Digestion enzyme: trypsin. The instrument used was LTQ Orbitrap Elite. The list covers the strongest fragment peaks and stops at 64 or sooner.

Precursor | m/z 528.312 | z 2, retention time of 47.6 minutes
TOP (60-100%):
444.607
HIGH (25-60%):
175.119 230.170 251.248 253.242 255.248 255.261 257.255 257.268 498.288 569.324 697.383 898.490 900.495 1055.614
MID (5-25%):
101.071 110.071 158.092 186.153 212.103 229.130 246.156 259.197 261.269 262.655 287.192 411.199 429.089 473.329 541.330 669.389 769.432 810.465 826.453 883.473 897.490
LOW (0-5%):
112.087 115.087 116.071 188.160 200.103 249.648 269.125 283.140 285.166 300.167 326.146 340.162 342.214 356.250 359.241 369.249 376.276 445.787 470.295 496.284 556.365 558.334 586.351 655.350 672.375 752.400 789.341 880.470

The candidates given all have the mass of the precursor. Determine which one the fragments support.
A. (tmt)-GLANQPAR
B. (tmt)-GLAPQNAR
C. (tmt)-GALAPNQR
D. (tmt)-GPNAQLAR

D, namely (tmt)-GPNAQLAR. b and y ions that find a matching peak: 5 for A, 5 for B, 3 for C and 11 for D.

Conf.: very high
What each peak is:
Q immonium: 101.07
R-NH3 immonium: 112.09
y1-NH3: 158.09
y1: 175.12
y2-NH3: 229.13
intact tag: 230.17
y2: 246.16
a1: 259.20
internal PNA: 283.14
b1: 287.19
y3-NH3: 342.21
a2: 356.25
y3: 359.24
internal PNAQ: 411.20
a3: 470.30
b3: 498.29
a4: 541.33
y5: 558.33
b4: 569.32
y6-NH3: 655.35
a5: 669.39
y6: 672.38
b5: 697.38
y7-NH3: 752.40
y7: 769.43
b6: 810.47
precursor: 1055.61